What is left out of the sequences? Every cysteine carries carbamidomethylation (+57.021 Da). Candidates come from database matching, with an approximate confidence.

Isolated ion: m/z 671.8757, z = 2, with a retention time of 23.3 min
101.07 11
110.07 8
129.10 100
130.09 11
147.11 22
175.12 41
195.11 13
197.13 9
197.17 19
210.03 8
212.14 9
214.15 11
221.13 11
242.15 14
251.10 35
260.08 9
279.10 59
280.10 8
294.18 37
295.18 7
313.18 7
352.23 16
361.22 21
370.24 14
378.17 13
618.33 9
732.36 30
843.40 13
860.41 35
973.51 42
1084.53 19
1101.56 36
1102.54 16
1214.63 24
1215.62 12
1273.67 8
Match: KLQLQNQESVR 0.99
Molecular formula: C56H99N19O19; Monoisotopic mass: 1341.7365 Da; Backbone bonds with an ion: 8 of 10; Protein's organism: Mus musculus; Neutral mass: 1341.737 Da; Residues the ladder does not order: Q7-E8, S9-V10
Assignments: 175.12 [y1], 361.22 [y3], 618.33 [y5], 732.36 [y6], 860.41 [y7], 973.51 [y8], 1101.56 [y9], 1214.63 [y10], 370.24 [b3], 843.40 [y7-NH3], 1084.53 [y9-NH3], 352.23 [b3-H2O], 101.07 [immonium Q]

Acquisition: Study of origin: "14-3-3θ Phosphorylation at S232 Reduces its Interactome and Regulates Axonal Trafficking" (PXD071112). The sample comes from Mus musculus. Sample details: material: cerebral cortex; genotype: 14-3-3θ S232A knock-in; sex: male; time: 3 months of age; extract: anti-14-3-3θ immunoprecipitation. For digestion, trypsin was used. Instrument and fragmentation method: LTQ Orbitrap Velos, HCD.